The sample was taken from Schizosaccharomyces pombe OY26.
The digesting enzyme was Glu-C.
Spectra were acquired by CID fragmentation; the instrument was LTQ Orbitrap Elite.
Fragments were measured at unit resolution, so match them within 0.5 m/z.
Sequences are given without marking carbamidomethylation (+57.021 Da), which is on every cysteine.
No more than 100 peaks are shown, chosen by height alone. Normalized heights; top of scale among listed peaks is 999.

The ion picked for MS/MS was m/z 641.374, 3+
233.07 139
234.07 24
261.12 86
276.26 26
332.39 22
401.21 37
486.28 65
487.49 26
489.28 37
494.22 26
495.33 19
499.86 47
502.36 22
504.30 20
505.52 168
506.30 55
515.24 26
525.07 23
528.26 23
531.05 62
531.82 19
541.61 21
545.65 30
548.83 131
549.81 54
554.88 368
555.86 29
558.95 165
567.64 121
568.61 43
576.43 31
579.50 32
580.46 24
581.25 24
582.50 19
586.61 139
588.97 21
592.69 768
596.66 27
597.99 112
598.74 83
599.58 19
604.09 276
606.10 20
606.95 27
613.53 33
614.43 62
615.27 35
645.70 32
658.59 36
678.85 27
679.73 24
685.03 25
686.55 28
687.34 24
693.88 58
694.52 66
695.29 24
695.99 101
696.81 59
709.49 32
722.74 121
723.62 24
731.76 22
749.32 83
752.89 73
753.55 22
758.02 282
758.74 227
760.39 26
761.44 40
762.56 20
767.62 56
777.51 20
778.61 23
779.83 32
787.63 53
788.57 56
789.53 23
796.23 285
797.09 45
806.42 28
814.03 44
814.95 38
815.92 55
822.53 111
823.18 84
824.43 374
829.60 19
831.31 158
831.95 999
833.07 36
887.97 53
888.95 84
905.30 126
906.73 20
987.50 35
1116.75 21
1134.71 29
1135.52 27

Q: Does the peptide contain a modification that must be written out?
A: Negative.

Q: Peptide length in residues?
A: The peptide has 18 residues.

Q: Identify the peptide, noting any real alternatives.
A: {"LFASLKKSASQKKSAAKE": 0.99}

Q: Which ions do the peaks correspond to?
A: 831.95: y16++; 592.69: b17+++; 824.43: b16++; 554.88: y16+++; 796.23: y15++; 604.09: y17+++; 558.95: y11-H2O++; 233.07: a2; 905.30: y17++; 567.64: y11++; 822.53: y16-H2O++; 695.99: y13++; 261.12: b2; 761.44: y7; 1134.71: y11; 276.26: y2; 762.56: y7 isotope

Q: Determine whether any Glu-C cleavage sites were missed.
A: None.

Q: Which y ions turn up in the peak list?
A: y2, y7, y11, y13, y15, y16 and y17.